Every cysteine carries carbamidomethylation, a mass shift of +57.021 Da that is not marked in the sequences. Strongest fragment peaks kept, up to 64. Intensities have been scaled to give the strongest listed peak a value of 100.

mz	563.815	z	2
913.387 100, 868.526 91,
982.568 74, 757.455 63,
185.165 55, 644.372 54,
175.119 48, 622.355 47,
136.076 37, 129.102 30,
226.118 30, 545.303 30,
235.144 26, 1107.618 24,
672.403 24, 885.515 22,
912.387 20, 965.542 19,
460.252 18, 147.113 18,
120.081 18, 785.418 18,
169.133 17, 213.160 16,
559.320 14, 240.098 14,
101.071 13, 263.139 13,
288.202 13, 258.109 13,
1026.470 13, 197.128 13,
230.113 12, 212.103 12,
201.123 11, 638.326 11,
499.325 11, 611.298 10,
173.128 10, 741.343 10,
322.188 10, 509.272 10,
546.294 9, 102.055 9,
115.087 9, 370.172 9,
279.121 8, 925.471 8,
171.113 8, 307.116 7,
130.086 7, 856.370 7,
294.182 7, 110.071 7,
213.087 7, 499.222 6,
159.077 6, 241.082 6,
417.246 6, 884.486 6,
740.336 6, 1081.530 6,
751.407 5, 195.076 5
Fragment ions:
982.568: y8
757.455: y6
644.372: y5
175.119: y1
545.303: y4
885.515: y7
965.542: y8-NH3
101.071: Imm-Q
288.202: y2
102.055: Imm-E
370.172: b4
417.246: y3
Likeliest peptide: SGPQLVQEIR (prob. 0.99)
PTMs: none | Formula: C48H83N15O16 | Calculated mass: 1125.6142 Da | Intensity explained: 28% | Bond coverage: 8 of 9 | Stretches of unproven order: S1-G2

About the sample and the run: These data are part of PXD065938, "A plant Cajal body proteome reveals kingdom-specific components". Sample origin: Nicotiana benthamiana. Recorded for this sample: material: leaf nuclear fractions and isolated Cajal bodies; extract: fluorescence-activated sorted nuclei and particles, crosslink reversed; method: label-free, Orbitrap Exploris 480, top20 HCD; pooled peak list. Protein cleavage by trypsin. Charge deconvolution was applied to those fragments whose charge was readable.